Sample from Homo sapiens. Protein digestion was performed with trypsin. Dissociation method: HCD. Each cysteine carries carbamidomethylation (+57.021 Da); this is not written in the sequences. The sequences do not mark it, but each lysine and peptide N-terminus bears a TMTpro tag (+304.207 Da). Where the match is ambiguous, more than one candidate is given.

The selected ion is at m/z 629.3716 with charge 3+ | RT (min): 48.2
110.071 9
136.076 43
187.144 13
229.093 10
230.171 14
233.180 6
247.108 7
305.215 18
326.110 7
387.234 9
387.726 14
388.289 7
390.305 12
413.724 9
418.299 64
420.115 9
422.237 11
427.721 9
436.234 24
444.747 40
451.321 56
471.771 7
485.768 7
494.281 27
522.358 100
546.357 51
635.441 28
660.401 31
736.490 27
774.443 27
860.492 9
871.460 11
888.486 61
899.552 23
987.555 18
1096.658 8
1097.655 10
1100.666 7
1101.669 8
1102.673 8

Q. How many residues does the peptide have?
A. Number of residues: 11.

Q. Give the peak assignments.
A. 451.321 y1 +K; 522.358 y2 +A; 635.441 y3 +I; 736.490 y4 +T; 899.552 y5 +Y; 418.299 b1 +L; 546.357 b2 +Q; 660.401 b3 +N; 774.443 b4 +N; 888.486 b5 +N; 987.555 b6 +V; 871.460 b5-NH3; 390.305 a1; 860.492 a5; 229.093 NN internal; 136.076 Y immonium; 305.215 tag ion

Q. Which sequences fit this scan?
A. LQNNNVYTIAK (prob. 0.99)

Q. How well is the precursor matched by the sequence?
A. The computed m/z is 629.3712; the error is therefore +0.6 ppm.

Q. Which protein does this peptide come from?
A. AP-2 complex subunit beta (AP2B1, P63010), residues 868 to 878.